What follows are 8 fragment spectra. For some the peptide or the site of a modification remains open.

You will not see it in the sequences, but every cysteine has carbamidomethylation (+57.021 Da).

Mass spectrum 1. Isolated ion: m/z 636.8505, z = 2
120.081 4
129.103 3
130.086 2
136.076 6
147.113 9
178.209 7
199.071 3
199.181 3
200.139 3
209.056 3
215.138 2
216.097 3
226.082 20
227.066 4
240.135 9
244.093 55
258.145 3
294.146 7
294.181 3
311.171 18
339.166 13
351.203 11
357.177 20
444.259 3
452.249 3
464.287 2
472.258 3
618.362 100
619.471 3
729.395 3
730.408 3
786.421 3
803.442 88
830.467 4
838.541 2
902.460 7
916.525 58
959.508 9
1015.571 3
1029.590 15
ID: ENILGQPGLGFK, probability 0.99
Error: -0.7 ppm | Matched intensity: 78% | Cleavages seen: 8 of 11 | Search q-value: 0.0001
Assignments: 120.081 Imm-F, 129.103 y1-H2O, 130.086 y1-NH3, 147.113 y1, 216.097 a2, 226.082 b2-H2O, 227.066 b2-NH3, 244.093 b2, 294.181 y2, 339.166 b3-H2O, 351.203 y3, 357.177 b3, 452.249 b4-H2O, 464.287 y4, 472.258 internal PGLGF, 618.362 y6, 729.395 y7-NH3, 786.421 y8-NH3, 803.442 y8, 916.525 y9

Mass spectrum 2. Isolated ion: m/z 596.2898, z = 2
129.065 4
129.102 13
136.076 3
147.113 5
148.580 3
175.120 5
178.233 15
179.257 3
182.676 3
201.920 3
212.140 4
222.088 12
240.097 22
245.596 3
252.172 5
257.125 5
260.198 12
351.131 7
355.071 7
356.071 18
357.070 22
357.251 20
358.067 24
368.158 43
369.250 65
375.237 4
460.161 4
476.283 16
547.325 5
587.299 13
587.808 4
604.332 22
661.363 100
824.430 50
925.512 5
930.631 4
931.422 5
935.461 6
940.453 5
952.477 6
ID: [Gln->pyro-Glu]-QQQYGGATSIR, probability 0.99
Error: -2.5 ppm | Matched intensity: 54% | Cleavages seen: 8 of 10 | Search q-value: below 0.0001
Assignments: 129.065 internal GA, 136.076 Imm-Y, 175.120 y1, 222.088 b2-H2O, 240.097 b2, 257.125 internal QQ, 351.131 b3-NH3, 368.158 b3, 375.237 y3, 476.283 y4, 547.325 y5, 604.332 y6, 661.363 y7, 824.430 y8, 935.461 y9-NH3, 952.477 y9

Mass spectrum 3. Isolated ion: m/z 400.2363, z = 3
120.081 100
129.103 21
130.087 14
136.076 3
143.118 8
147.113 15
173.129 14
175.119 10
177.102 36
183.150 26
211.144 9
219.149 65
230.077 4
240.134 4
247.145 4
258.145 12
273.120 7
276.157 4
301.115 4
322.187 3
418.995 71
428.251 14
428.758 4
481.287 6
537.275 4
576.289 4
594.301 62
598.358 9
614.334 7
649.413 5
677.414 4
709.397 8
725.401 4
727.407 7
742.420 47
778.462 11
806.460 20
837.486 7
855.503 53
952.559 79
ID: FVPLNRPVEK, probability 0.99
Error: +0.1 ppm | Matched intensity: 64% | Cleavages seen: 5 of 9 | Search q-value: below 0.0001
Assignments: 120.081 Imm-F, 129.103 y1-H2O, 130.087 y1-NH3, 147.113 y1, 183.150 internal PL-CO, 211.144 internal PL, 219.149 a2, 247.145 b2, 258.145 y2-H2O, 276.157 y2, 428.251 y7 2+, 481.287 internal PLNR, 677.414 internal PLNRPV, 725.401 y6-NH3, 742.420 y6, 806.460 b7-H2O, 837.486 y7-H2O, 855.503 y7, 952.559 y8

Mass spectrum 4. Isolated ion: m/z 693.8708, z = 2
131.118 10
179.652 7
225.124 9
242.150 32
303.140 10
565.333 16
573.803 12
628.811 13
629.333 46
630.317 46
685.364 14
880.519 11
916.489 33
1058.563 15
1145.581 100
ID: LQSAAAQAVRDEK, probability 0.90
Error: +0.5 ppm | Matched intensity: 70% | Cleavages seen: 3 of 12 | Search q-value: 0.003
Assignments: 225.124 b2-NH3, 242.150 b2, 628.811 y12-NH3 2+, 629.333 y5-NH3, 685.364 p-NH3 2+, 916.489 y8, 1058.563 y10, 1145.581 y11

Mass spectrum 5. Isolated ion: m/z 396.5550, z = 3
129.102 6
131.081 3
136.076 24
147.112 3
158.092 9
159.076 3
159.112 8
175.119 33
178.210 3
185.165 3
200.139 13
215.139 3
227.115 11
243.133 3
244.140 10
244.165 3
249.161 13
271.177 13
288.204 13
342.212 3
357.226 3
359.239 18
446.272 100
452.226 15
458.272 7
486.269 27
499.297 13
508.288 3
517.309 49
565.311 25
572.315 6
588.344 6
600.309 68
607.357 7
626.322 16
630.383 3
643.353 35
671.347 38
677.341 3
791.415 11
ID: SRLENAASALR, probability 0.99
Error: +1.1 ppm | Matched intensity: 75% | Cleavages seen: 9 of 10 | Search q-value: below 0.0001
Assignments: 131.081 internal AS-CO, 158.092 y1-NH3, 159.076 internal AS, 175.119 y1, 215.139 internal LE-CO, 227.115 b2-NH3, 243.133 internal LE, 244.140 b2, 271.177 y2-NH3, 288.204 y2, 342.212 y3-NH3, 357.226 b3, 359.239 y3, 446.272 y4, 458.272 a4, 486.269 b4, 499.297 y5-H2O, 517.309 y5, 572.315 a5, 588.344 y6, 600.309 b5, 643.353 a6, 671.347 b6

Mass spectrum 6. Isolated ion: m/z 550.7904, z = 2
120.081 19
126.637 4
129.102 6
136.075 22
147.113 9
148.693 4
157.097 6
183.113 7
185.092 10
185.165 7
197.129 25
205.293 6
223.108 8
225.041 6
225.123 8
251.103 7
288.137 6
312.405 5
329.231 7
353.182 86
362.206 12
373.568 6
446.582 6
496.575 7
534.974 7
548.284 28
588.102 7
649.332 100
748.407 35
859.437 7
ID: [Gln->pyro-Glu]-QIQVTWNTK, probability 0.50 or [Gln->pyro-Glu]-QLQVTWNTK, probability 0.50
The sequence fits with Ile and with Leu.
Assignments, assuming the first: 129.102 y1-H2O, 147.113 y1, 197.129 a2, 225.123 b2, 288.137 internal TW, 353.182 b3, 362.206 y3, 548.284 y4, 649.332 y5, 748.407 y6, 859.437 y7-NH3

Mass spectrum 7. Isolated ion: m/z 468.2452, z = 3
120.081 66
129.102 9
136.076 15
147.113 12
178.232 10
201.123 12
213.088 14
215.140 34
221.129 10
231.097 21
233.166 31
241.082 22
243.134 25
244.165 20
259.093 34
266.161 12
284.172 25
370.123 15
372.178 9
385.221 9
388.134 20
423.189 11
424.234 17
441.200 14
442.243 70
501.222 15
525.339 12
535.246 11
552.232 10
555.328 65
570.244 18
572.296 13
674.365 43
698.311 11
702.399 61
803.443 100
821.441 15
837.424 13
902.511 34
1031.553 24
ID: IEEEVTFLGTHK, probability 0.99
Error: -0.2 ppm | Matched intensity: 74% | Cleavages seen: 10 of 11 | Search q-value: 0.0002
Assignments: 120.081 Imm-F, 129.102 y1-H2O, 147.113 y1, 201.123 internal VT, 215.140 a2, 231.097 internal EE-CO, 241.082 internal EE-H2O, 243.134 b2, 259.093 internal EE, 266.161 y2-H2O, 284.172 y2, 370.123 internal EEE-H2O, 372.178 b3, 385.221 y3, 388.134 internal EEE, 424.234 y4-H2O, 442.243 y4, 501.222 b4, 555.328 y5, 572.296 y10-NH3 2+, 702.399 y6, 803.443 y7, 902.511 y8, 1031.553 y9

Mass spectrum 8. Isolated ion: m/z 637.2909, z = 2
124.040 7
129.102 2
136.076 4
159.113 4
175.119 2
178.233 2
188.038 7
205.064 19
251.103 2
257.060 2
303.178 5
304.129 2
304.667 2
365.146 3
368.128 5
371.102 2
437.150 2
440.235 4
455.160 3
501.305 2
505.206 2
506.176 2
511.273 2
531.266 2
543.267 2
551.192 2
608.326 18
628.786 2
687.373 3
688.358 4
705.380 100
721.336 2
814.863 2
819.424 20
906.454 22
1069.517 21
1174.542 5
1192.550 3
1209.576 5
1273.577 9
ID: GM[Oxidation]YSNPPAHGAR, probability 0.99
Error: +0.2 ppm | Matched intensity: 83% | Cleavages seen: 9 of 11 | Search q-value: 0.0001
Assignments: 136.076 Imm-Y, 175.119 y1, 205.064 b2, 251.103 internal YS, 303.178 y3, 304.129 b3-CH4SO, 304.667 y6 2+, 365.146 internal YSN, 368.128 b3, 437.150 b4-H2O, 440.235 y4, 455.160 b4, 505.206 b5-CH4SO, 511.273 y5, 531.266 internal PPAHGA, 551.192 b5-H2O, 608.326 y6, 688.358 y7-NH3, 705.380 y7, 819.424 y8, 906.454 y9, 1069.517 y10, 1273.577 p

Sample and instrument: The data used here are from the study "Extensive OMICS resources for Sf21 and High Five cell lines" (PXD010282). The study's record names Spodoptera frugiperda and Trichoplusia ni. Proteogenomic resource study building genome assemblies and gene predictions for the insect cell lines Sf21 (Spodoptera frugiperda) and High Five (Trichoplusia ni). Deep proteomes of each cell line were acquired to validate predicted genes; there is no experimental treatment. The proteins underwent trypsin digestion. The software merged each recognised isotope cluster into one peak at charge 1.